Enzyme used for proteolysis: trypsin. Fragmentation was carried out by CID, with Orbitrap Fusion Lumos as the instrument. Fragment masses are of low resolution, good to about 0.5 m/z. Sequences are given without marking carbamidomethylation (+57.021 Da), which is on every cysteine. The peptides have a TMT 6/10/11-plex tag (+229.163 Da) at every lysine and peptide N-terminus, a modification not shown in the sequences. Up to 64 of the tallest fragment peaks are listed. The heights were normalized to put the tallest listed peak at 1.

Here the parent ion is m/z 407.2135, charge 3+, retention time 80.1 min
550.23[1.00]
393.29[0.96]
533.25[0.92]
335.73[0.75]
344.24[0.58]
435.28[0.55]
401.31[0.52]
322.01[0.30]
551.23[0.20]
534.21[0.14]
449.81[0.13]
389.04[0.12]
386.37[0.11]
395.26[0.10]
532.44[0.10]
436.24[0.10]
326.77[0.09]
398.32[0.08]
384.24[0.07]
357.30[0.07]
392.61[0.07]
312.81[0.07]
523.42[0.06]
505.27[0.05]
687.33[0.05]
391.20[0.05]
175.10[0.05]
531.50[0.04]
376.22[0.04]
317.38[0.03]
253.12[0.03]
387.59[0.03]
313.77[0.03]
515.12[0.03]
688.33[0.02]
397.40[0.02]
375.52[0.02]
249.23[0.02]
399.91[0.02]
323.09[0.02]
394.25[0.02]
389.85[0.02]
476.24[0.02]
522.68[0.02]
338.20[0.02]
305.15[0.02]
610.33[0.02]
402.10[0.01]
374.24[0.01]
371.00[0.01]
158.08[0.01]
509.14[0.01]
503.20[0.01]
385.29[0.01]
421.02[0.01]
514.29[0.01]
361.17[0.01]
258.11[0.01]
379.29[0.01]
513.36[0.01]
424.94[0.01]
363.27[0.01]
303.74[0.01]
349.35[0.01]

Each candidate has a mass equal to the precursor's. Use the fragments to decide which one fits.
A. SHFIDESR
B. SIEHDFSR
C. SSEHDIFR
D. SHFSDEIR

(C)
Tally of matched b and y ions: 6 for A, 4 for B, 12 for C and 7 for D.

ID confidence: firm, 99%
Fragment ions:
550.23: y4
393.29: b5^2
533.25: b3
335.73: b4^2
344.24: y5^2
435.28: y3
401.31: prec-H2O^3
322.01: y2
551.23: y4 13C
534.21: b3 13C
449.81: b6^2
436.24: y3 13C
326.77: b4-H2O^2
523.42: b7^2
505.27: a3
687.33: y5
175.10: y1
376.22: a2
688.33: y5 13C